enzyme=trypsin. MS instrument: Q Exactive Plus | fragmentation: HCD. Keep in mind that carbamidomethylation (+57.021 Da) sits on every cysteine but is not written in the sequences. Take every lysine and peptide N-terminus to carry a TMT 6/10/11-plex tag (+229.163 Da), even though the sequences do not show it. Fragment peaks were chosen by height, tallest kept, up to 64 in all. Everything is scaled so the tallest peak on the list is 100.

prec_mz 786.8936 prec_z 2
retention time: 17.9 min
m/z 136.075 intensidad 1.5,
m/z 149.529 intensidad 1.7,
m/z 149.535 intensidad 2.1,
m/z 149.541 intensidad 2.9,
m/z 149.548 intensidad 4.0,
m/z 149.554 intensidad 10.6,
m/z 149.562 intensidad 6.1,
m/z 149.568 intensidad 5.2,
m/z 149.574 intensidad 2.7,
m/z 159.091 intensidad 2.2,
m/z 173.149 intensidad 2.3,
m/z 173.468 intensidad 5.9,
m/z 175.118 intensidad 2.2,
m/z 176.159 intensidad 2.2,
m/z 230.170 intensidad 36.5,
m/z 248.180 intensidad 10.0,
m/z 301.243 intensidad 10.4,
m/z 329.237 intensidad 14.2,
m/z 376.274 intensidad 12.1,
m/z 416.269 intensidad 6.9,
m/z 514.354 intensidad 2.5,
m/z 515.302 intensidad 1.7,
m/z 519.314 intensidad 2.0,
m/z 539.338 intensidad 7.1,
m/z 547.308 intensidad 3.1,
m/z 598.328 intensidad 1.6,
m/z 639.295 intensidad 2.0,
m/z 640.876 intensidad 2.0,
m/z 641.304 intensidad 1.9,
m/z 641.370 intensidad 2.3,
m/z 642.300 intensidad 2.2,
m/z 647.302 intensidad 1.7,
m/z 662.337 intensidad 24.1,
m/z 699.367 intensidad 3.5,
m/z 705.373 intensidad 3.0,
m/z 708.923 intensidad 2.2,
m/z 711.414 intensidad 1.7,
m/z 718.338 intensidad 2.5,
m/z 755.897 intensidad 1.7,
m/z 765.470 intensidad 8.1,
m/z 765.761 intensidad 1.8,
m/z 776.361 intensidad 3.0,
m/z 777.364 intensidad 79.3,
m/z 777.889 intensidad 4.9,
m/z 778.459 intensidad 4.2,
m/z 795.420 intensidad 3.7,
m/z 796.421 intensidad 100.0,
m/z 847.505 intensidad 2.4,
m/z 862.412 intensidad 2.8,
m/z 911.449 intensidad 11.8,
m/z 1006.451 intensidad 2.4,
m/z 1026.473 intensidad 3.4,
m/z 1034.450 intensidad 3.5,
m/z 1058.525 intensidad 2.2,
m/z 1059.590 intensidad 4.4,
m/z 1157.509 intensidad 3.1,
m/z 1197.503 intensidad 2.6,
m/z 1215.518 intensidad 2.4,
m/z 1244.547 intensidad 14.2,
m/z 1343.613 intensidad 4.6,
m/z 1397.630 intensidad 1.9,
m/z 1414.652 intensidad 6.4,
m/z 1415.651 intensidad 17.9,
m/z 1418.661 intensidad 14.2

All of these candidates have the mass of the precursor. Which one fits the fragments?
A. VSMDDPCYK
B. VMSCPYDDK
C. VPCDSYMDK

(A)

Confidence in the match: high
Peak annotations:
136.075: Y immonium
230.170: whole tag
301.243: a1
329.237: b1
376.274: y1
416.269: b2
519.314: a3
539.338: y2
547.308: b3
662.337: b4
699.367: y3
777.364: b5
777.889: precursor-H2O++
796.421: y4
911.449: y5
1006.451: a7
1026.473: y6
1034.450: b7
1157.509: y7
1197.503: b8
1244.547: y8